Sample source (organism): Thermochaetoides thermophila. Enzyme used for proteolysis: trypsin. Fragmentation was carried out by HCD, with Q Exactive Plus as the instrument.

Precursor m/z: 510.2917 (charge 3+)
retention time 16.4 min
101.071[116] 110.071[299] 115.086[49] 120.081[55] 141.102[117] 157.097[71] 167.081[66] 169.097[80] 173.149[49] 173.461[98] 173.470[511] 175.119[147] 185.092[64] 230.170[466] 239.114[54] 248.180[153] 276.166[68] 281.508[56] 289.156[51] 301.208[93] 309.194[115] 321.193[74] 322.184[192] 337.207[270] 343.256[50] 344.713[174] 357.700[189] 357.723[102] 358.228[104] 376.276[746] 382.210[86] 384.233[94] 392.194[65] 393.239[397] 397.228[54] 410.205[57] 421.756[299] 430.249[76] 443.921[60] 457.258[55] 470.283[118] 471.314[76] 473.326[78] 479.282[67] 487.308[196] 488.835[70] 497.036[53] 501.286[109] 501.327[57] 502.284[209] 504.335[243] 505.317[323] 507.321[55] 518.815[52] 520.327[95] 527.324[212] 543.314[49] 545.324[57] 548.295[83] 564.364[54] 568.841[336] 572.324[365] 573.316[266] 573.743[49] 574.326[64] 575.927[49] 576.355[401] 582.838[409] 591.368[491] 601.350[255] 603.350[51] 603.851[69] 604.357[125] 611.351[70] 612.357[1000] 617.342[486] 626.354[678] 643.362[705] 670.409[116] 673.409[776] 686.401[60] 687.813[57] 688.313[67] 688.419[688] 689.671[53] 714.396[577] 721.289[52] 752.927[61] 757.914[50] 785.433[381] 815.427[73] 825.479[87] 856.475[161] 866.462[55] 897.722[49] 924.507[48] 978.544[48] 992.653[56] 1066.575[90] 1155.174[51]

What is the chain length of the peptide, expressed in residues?
Residues: 12.

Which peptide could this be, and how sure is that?
(+229.16)-EAAAAAAAPAEK(+229.16)
Confidence: good
Competing matches: none

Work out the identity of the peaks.
* 230.170 = cleaved tag
* 337.207 = y4 2+
* 376.276 = y1
* 430.249 = b2
* 479.282 = y8 2+
* 487.308 = y2-H2O
* 501.286 = b3
* 505.317 = y2
* 572.324 = b4
* 576.355 = y3
* 643.362 = b5
* 673.409 = y4
* 686.401 = a6
* 714.396 = b6
* 785.433 = b7
* 856.475 = b8

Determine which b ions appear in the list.
b2, b3, b4, b5, b6, b7 and b8.

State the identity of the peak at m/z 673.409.
The signal at m/z 673.409 corresponds to y4, namely the last 4 residues (PAEK), charge 1+.